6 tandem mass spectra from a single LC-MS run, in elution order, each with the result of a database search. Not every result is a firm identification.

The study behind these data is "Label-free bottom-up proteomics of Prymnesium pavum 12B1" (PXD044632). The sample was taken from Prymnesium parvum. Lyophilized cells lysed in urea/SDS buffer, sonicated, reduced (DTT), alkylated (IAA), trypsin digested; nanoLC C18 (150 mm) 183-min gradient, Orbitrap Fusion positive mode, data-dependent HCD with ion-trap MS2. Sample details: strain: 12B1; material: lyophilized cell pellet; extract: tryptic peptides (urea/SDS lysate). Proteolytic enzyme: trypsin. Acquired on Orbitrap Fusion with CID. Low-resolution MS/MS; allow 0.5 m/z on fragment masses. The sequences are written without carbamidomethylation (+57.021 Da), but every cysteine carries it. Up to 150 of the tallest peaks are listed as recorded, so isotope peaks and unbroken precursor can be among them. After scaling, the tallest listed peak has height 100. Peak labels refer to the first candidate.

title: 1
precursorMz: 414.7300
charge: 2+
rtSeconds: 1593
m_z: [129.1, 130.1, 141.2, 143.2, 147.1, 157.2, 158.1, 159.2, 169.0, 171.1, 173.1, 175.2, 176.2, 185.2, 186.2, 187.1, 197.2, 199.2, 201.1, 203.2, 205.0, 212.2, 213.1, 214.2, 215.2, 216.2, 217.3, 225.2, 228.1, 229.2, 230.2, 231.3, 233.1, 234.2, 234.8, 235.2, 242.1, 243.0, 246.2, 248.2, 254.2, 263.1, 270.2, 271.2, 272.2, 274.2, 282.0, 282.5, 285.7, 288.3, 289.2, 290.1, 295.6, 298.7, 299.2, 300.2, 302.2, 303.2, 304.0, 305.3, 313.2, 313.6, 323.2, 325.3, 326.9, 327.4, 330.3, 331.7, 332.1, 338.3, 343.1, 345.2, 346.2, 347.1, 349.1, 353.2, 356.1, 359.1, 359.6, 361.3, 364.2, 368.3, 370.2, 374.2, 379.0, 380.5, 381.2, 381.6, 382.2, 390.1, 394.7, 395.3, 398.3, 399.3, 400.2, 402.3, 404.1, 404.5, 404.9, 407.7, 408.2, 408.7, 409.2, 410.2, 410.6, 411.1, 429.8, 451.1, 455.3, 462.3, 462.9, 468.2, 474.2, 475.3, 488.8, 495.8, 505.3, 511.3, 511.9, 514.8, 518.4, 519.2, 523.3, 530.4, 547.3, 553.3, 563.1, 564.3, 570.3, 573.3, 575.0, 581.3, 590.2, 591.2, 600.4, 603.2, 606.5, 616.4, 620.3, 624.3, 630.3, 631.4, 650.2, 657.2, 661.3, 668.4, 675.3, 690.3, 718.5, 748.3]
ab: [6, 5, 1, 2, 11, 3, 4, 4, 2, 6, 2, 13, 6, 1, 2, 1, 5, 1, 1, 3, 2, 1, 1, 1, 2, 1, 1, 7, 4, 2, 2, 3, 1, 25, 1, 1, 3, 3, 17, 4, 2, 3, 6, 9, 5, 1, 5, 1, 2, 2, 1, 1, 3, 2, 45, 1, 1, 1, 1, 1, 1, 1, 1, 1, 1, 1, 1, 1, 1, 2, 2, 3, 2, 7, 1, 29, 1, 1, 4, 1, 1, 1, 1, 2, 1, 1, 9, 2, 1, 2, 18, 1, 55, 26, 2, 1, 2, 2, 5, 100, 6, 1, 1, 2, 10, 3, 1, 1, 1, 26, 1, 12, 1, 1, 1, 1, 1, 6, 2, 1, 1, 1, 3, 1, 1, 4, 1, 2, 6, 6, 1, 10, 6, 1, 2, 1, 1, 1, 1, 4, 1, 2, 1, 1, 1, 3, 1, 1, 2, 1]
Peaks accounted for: none made
Peptide call: no confident match

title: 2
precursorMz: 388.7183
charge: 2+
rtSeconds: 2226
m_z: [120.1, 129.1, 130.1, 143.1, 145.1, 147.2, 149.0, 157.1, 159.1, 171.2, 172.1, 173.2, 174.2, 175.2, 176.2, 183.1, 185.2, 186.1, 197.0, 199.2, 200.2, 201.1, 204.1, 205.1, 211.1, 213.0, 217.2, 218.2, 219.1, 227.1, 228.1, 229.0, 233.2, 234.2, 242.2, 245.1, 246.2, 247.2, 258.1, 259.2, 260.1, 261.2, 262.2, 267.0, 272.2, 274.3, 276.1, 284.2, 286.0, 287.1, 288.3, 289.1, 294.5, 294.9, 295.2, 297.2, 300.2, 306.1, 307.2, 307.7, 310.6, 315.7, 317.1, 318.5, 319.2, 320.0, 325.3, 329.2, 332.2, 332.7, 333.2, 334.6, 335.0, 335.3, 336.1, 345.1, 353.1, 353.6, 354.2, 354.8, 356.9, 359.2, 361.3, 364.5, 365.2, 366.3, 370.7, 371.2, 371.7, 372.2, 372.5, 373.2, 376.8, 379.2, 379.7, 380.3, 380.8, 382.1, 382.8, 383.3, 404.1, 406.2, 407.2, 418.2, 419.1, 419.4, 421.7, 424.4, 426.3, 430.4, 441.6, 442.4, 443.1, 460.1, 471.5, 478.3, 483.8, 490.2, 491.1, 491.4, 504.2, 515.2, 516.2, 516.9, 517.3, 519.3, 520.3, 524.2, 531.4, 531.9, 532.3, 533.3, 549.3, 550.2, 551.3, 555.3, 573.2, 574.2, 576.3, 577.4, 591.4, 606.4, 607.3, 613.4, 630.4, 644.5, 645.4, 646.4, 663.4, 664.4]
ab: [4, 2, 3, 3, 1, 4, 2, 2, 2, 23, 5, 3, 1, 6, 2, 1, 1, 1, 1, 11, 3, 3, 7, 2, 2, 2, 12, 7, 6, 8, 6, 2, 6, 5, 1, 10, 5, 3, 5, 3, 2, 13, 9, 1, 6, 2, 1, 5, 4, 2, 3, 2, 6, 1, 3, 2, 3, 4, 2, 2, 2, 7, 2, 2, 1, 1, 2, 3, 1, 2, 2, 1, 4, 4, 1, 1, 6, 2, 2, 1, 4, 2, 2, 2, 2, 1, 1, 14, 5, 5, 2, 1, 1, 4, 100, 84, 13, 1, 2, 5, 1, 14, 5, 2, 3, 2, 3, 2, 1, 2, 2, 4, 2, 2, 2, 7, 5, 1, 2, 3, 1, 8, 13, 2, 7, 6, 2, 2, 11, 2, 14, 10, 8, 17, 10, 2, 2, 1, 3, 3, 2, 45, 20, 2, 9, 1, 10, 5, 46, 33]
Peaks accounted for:
129.1  y1-H2O
143.1  a2
147.2  y1
171.2  b2
258.1  b3
371.2  b4
379.7  prec-H2O 2+
406.2  y4
407.2  y4 13C
442.4  b5
519.3  y5
520.3  y5 13C
606.4  y6
607.3  y6 13C
630.4  b7
645.4  y7-H2O
663.4  y7
Peptide call: IGSLAMGK, 0.95
Molecular formula: C33H61N9O10S; Backbone bonds with an ion: 6 of 7

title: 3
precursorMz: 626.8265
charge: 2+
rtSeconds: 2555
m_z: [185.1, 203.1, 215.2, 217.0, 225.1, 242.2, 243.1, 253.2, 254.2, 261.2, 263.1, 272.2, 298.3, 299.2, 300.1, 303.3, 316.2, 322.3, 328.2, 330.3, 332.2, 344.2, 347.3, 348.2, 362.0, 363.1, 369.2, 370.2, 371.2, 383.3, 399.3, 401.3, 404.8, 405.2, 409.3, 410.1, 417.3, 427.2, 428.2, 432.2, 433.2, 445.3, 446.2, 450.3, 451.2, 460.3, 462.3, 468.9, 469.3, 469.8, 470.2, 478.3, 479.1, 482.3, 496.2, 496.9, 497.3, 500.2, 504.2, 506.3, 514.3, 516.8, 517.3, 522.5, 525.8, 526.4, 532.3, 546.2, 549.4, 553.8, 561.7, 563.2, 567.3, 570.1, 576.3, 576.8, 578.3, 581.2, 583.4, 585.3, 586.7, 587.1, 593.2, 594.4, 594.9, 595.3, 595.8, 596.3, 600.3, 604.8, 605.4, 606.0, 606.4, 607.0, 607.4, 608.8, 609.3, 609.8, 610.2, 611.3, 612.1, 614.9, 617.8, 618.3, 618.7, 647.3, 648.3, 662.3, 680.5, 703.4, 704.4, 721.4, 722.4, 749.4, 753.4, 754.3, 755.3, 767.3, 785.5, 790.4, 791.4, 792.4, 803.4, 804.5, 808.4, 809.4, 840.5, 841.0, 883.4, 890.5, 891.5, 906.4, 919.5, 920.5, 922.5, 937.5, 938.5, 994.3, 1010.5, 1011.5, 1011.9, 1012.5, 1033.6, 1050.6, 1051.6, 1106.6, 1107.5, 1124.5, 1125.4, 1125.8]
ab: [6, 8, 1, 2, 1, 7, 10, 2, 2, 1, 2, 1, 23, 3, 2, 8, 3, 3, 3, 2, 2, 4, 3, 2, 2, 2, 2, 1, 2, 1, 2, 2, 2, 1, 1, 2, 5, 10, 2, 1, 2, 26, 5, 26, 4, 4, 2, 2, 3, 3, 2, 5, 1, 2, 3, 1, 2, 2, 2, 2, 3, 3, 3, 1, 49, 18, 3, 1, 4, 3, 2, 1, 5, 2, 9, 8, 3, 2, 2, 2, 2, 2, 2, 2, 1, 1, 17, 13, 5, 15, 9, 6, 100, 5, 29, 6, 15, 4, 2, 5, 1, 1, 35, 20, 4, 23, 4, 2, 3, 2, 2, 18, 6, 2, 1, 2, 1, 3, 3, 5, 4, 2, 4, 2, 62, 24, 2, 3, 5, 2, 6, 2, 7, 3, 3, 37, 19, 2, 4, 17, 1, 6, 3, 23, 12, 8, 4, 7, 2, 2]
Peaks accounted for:
243.1  b3
316.2  a4
344.2  b4
427.2  b5-H2O
445.3  b5
446.2  b5 13C
514.3  y5-H2O
532.3  y5
617.8  prec-H2O 2+
704.4  b7-NH3
721.4  b7
722.4  b7 13C
790.4  y7-H2O
808.4  y7
809.4  y7 13C
891.5  y8-H2O
1010.5  y9
1106.6  b11
1107.5  b11 13C
Peptide call: GGKTTFEDAAKK, 0.85
Molecular formula: C54H89N15O19; Backbone bonds with an ion: 5 of 11

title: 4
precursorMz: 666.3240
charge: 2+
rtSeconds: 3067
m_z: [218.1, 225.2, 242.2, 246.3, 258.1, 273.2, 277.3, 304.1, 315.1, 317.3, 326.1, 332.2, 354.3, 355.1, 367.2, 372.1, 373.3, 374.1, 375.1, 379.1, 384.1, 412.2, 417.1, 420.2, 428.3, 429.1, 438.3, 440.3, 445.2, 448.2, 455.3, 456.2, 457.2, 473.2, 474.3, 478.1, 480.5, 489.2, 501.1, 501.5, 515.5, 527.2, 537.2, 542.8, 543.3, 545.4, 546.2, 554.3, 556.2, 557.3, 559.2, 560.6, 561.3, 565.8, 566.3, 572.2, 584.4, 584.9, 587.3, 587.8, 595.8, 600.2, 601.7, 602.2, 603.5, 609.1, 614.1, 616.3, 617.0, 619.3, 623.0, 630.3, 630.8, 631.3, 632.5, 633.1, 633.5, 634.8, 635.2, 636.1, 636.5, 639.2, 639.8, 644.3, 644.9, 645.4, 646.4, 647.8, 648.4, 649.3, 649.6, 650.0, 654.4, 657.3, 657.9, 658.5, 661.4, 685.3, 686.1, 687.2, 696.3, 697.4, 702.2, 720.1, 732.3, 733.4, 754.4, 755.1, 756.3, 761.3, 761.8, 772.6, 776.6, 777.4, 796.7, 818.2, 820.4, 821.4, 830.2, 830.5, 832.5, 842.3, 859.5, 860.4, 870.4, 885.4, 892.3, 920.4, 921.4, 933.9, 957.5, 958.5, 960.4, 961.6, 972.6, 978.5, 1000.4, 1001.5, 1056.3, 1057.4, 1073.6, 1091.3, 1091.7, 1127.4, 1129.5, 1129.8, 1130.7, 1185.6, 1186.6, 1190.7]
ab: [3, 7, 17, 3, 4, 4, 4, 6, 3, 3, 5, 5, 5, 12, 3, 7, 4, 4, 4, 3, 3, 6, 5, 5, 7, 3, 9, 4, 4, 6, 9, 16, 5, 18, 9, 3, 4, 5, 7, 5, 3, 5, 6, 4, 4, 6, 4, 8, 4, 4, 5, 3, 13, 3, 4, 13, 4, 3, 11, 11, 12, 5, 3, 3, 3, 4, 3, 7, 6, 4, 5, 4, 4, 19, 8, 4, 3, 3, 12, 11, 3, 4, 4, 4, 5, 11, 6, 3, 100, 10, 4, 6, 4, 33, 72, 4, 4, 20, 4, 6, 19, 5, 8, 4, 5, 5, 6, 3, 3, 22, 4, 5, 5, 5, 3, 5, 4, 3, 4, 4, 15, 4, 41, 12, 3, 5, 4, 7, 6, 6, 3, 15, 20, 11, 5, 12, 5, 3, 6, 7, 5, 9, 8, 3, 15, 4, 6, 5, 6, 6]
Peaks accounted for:
242.2  b3-H2O
317.3  y3
374.1  b4
428.3  y4-H2O
445.2  a5
455.3  b5-H2O
456.2  b5-NH3
457.2  b5-NH3 13C
473.2  b5
619.3  b6-NH3
657.3  prec-H2O 2+
696.3  y6
697.4  y6 13C
859.5  y7
860.4  y7 13C
958.5  y8
1129.5  y10
1185.6  b11
Peptide call: TTGNVYSYEAVK, 0.98
Molecular formula: C59H90N14O21; Backbone bonds with an ion: 6 of 11

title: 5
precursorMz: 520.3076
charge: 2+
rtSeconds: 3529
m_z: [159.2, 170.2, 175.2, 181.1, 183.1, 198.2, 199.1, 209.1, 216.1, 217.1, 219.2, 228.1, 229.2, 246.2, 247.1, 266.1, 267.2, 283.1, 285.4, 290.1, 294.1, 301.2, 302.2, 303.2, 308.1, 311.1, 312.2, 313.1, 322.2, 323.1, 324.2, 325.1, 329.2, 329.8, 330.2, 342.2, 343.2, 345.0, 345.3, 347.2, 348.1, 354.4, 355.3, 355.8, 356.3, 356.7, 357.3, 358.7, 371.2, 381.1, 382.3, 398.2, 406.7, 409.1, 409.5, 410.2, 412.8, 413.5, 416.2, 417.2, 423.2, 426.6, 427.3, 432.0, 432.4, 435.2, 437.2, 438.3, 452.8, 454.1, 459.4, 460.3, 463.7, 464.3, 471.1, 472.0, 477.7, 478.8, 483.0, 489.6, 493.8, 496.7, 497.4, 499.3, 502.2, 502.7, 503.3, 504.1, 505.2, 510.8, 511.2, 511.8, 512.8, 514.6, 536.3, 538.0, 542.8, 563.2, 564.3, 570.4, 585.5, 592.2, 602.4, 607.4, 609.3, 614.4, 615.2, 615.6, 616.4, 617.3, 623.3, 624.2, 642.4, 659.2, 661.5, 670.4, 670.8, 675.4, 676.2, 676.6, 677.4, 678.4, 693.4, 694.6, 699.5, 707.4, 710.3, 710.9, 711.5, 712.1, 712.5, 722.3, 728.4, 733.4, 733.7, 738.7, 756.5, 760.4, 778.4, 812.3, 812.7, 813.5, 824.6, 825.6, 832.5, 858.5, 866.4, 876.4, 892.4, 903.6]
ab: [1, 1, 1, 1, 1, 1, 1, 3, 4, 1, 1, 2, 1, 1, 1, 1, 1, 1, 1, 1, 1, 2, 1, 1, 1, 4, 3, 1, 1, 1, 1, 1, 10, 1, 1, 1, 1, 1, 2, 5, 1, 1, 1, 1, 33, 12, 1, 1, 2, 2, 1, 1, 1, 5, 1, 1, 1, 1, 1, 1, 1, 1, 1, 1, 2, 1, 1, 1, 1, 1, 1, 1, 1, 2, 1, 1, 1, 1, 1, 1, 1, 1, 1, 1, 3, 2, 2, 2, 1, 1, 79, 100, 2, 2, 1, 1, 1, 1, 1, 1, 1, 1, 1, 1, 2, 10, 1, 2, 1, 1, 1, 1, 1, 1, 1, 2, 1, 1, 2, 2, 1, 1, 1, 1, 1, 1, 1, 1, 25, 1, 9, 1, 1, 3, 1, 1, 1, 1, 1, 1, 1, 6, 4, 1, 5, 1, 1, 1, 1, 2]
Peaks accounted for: none made
Peptide call: no reliable match

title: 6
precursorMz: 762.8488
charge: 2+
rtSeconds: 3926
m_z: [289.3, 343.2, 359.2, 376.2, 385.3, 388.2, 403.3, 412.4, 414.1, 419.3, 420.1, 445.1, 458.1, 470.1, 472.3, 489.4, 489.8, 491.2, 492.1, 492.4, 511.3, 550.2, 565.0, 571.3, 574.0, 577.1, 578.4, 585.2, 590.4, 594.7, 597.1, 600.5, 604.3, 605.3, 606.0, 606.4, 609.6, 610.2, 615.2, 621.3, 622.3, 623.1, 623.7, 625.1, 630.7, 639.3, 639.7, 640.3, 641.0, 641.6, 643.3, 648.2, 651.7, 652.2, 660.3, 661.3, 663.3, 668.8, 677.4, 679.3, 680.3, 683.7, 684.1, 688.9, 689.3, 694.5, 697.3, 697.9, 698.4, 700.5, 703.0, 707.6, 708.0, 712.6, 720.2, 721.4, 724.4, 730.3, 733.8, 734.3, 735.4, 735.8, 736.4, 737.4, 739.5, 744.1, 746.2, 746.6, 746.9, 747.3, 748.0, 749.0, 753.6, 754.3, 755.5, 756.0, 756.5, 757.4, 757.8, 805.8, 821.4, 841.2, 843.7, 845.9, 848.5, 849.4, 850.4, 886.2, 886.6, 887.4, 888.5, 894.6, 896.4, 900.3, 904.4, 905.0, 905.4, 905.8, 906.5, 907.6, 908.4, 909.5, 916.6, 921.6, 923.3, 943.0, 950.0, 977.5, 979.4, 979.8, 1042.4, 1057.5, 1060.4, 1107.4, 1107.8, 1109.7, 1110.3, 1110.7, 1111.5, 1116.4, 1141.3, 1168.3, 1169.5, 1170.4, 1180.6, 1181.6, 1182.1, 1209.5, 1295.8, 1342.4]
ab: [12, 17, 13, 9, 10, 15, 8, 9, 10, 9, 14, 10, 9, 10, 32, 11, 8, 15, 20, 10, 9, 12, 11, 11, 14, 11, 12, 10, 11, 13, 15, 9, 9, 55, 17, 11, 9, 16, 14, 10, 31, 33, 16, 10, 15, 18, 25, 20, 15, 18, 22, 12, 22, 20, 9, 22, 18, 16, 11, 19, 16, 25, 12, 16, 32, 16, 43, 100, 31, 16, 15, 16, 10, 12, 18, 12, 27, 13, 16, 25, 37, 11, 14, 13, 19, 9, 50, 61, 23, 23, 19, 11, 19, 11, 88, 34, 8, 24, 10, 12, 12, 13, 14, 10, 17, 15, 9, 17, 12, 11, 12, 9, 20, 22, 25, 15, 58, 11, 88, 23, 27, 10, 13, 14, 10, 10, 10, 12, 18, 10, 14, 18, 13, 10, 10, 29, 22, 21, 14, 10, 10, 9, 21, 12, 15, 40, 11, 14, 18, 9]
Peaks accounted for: none made
Peptide call: no reliable match